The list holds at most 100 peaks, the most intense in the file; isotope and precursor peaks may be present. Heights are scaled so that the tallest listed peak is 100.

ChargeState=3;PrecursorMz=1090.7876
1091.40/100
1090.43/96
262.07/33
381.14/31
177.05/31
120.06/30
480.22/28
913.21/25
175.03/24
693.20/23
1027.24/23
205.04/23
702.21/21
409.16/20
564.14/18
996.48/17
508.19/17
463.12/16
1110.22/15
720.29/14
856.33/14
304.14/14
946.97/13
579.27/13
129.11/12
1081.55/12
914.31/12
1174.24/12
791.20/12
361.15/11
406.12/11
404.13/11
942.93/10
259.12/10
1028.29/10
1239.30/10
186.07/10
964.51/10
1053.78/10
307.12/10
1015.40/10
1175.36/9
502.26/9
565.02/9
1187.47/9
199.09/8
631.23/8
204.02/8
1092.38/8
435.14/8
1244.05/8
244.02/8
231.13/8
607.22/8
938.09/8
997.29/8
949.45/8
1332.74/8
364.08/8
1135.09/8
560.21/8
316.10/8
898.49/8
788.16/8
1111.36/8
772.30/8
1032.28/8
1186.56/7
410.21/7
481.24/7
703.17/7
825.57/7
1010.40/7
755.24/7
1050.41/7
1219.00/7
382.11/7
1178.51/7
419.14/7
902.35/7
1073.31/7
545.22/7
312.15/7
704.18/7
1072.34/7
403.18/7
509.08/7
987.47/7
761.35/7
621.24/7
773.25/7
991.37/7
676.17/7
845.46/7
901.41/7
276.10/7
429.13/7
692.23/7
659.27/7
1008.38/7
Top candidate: GFGFVVLNSQDDVKDAC[Carbamidomethyl]DEM[Oxidation]NGYEC[Carbamidomethyl]NDR
Confidence in the match: firm
Elemental formula: C134H200N38O52S3 | Calculated monoisotopic mass: 3269.3336 Da | Precursor mass error: +2.3 ppm | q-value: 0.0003 | From protein: RRM domain-containing protein (A0A913XN93) | Taxon: Exaiptasia diaphana
Identified fragments:
F immonium 120.06
y1 175.03
a2 177.05
b2 205.04
b3-18 244.02
b3 262.07
y3 404.13
b4 409.16
b4 isotope 410.21
b5 508.19
b5 isotope 509.08
y4 564.14
b6 607.22
y5-17 676.17
y5 693.20
b7 720.29
y6 856.33
y7 913.21
y7 isotope 914.31
y15^2+ 946.97
y16-18^2+ 987.47
y16^2+ 996.48
y8 1027.24
y8 isotope 1028.29
y17^2+ 1053.78
y9 1174.24
y20^2+ 1219.00
y22^2+ 1332.74

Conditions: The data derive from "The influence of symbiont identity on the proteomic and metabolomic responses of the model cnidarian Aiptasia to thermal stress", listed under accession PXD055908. Species of origin: Exaiptasia diaphana. The sample: material: host tissue fraction (symbionts removed). Cleavage enzyme: trypsin. The peptide ions were fragmented by HCD; the mass spectrometer was Orbitrap Fusion Lumos. Fragment tolerance: 0.5 m/z.